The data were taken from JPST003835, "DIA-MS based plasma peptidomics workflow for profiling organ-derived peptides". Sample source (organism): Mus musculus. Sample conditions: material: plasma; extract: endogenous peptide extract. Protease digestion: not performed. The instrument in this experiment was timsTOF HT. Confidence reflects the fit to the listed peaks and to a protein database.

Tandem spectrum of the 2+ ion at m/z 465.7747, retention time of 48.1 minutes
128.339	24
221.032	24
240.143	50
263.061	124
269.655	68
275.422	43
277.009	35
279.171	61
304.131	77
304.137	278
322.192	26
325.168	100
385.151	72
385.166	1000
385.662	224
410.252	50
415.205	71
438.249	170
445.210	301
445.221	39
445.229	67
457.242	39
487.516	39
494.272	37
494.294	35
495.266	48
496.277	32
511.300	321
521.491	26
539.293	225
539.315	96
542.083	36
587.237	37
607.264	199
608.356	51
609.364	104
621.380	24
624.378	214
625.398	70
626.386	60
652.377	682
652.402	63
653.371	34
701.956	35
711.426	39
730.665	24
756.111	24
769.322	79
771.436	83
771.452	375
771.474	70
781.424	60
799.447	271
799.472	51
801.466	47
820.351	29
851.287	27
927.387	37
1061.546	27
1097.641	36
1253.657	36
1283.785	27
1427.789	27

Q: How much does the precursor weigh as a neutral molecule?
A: Take the m/z, subtract 1.00728, multiply what remains by 2, and you get 929.535 Da.

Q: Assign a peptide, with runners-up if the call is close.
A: [Gln->pyro-Glu]-QGLRTLFL, probability 98%

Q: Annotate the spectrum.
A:
- b6, 652.377
- a7, 771.452
- a5, 511.300
- b7, 799.447
- b5, 539.293
- a6, 624.378
- b4, 438.249
- y2, 279.171
- a4, 410.252

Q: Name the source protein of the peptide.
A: Protein AMBP (Ambp, Q07456), residues 2 to 9.

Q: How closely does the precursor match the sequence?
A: We calculate m/z 465.7740, so the error is +1.5 ppm.